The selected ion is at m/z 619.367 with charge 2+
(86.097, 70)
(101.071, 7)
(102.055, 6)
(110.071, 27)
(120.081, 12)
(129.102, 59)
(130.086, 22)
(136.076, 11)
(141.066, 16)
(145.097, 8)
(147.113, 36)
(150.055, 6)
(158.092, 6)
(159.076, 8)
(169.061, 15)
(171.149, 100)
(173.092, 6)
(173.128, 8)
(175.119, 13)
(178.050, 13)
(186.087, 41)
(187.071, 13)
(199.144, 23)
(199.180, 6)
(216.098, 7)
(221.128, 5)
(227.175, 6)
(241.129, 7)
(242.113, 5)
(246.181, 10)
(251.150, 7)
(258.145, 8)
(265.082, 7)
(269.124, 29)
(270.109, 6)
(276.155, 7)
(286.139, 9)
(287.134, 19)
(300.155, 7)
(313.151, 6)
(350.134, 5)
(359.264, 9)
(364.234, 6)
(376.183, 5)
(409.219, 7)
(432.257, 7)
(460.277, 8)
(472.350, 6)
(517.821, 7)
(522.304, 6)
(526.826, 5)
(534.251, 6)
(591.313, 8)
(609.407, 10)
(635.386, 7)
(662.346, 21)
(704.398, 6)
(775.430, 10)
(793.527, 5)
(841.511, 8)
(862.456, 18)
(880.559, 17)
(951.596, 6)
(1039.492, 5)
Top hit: ANTASALHILVK, very strong, 99%
Share of listed intensity explained: 55% | Organism: Aliivibrio salmonicida | Order not fixed by the main ion series: A1-N2, A6-L7
Labelled peaks: immonium L/I (86.10), y1-H2O (129.10), b2 (186.09), y1 (147.11), b3-H2O (269.12), immonium H (110.07), y1-NH3 (130.09), b3 (287.13), y8 (880.56), internal AS-H2O (141.07), b2-NH3 (169.06), y5 (609.41), y2 (246.18), y3 (359.26), internal TA-CO (145.10), internal AS (159.08), internal LH (251.15), internal SALH (409.22), internal NT (216.10), y10-H2O^2+ (517.82), y9 (951.60), y4 (472.35), a2 (158.09), internal IL (227.18), b3-NH3 (270.11), internal IL-CO (199.18), internal TA (173.09), internal LHI (364.23), y7 (793.53), y10^2+ (526.83)

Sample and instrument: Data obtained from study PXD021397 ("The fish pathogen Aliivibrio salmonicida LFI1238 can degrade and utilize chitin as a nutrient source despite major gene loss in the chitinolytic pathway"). The biological material was derived from Aliivibrio salmonicida LFI1238. Proteolysis: trypsin. The fragmentation method was HCD, and the measurements were made on Q Exactive.